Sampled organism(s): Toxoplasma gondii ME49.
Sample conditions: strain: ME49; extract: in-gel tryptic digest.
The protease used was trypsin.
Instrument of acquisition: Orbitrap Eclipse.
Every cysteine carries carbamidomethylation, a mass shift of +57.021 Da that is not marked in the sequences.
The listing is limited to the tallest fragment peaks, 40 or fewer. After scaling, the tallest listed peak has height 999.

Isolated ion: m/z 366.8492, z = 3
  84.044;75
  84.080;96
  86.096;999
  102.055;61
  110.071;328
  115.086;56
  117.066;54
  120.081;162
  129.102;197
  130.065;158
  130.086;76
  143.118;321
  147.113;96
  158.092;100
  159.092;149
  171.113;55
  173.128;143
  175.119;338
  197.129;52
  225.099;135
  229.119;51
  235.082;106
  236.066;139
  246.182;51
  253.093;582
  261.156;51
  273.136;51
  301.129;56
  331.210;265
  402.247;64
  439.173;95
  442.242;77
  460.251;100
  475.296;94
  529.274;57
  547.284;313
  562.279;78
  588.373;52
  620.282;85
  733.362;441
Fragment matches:
84.044: Imm-E-H2O
86.096: Imm-L/I
102.055: Imm-E
110.071: Imm-H
158.092: y(1)-NH3
159.092: Imm-W
175.119: y(1)
225.099: internal DH-CO
229.119: b(2)
253.093: internal DH
331.210: y(3)
439.173: internal DHW
442.242: y(4)-H2O
460.251: y(4)
529.274: y(5)-H2O
547.284: y(5)
733.362: y(6)
Rank 1: IDHWSEGVR (high, 99%)
Mods: none
Formula: C48H71N15O15
Monoisotopic mass: 1097.5254 Da
Precursor mass error: +0.3 ppm
Share of listed intensity explained: 65%
Bonds covered: 6 of 8
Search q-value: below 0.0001
Precursor neutral mass: 1097.526 Da
Order taken from the database: I1-D2, G7-V8